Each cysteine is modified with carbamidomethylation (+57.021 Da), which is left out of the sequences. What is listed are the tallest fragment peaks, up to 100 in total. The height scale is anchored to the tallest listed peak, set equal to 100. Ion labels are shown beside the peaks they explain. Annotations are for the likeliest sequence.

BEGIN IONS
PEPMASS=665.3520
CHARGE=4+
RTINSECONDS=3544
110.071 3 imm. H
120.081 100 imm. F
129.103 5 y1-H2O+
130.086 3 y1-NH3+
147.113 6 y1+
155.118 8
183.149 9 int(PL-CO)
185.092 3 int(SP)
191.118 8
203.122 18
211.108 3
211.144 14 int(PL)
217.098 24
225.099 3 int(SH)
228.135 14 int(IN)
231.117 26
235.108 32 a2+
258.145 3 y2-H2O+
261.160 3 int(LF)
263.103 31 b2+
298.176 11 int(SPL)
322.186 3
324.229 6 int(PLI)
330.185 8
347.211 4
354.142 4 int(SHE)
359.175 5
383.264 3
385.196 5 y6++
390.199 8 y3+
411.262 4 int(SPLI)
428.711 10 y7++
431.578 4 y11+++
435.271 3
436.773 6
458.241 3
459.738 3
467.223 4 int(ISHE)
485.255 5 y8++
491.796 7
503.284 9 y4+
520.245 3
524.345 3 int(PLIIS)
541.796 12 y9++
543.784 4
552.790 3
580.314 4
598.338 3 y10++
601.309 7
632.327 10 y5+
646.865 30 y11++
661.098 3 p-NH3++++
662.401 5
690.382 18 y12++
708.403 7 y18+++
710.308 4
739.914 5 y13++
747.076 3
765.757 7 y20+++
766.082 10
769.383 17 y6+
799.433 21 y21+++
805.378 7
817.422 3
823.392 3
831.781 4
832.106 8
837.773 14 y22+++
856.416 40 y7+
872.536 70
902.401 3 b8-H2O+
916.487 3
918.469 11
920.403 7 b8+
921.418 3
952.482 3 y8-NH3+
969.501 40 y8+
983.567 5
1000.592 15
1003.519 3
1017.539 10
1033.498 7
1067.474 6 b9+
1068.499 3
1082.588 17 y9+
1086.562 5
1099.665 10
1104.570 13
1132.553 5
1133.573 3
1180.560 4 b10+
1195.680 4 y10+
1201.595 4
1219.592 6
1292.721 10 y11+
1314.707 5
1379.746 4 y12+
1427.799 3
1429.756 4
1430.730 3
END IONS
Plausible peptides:
- FDTGDDRLFLVSPLIISHEINQ(deam)K - more likely than not
- FDTGDDRLFLVSPLIISHEIN(deam)QK - less likely
Same sequence; the site is what is uncertain.
Measured neutral mass: 2657.379 Da

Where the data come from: The sample comes from Homo sapiens. Peptides were fragmented with HCD.